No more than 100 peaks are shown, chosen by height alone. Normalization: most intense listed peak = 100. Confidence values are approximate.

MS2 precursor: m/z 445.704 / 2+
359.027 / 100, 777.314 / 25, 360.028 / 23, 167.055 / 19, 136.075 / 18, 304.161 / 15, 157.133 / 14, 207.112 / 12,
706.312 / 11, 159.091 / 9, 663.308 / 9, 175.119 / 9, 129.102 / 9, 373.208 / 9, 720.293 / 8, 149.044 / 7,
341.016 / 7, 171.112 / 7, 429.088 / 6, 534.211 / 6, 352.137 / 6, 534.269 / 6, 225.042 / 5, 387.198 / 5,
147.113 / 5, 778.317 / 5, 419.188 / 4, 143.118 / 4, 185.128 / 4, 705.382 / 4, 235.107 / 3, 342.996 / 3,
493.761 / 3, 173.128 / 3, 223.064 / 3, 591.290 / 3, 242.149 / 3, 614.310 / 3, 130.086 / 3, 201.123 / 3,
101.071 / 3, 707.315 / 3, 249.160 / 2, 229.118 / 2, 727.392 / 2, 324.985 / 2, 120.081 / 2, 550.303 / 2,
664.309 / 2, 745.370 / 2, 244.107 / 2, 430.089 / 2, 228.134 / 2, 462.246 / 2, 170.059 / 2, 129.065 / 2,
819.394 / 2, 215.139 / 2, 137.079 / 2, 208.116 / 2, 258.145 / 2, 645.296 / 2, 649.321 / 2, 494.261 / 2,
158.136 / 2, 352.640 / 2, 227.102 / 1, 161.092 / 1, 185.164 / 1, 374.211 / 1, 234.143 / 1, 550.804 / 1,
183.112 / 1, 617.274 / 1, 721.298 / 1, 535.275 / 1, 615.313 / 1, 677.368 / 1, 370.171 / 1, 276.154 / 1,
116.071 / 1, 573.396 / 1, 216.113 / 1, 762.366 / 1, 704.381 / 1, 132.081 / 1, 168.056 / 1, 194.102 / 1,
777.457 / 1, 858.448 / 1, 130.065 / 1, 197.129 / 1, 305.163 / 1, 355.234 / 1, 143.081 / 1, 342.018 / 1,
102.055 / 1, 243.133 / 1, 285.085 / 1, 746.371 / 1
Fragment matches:
102.055  imm E
143.118  a2
159.091  imm W
171.112  b2
175.119  y1
304.161  y2
305.163  y2 iso1
352.137  y5-NH3²⁺
352.640  y5-NH3²⁺ iso1
419.188  y3
534.211  y4
720.293  y5
721.298  y5 iso1
777.314  y6
778.317  y6 iso1
ID: LGWDDER
Confidence in the match: 99%
Runners-up: none
Molecular formula: C38H55N11O14; Calculated monoisotopic mass: 889.3930 Da; Intensity explained: 21%; Bonds covered: 6 of 6; Order not fixed by the main ion series: none
Probably co-isolated: AGVEFPDR, 2+, precursor 445.72. Ions: b2 129.065, b3 228.134, y3 387.198, y4 534.269, y5 663.308, y7 819.394

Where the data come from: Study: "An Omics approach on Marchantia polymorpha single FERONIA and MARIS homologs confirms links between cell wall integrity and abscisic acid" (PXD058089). Sampled organism(s): Marchantia polymorpha. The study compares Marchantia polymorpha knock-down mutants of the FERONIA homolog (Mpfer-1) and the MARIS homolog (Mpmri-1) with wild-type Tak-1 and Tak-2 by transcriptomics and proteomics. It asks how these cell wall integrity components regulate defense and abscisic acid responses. Sample conditions: run type: fraction series; material: thallus with rhizoids; pooled conditions: Tak-1, Tak-2, Mpfer-1, Mpmri-1; extract: strong cation exchange fractionation; fraction: SCX fraction 6. Digestion: trypsin. Acquisition details: instrument Q Exactive Plus, fragmentation HCD.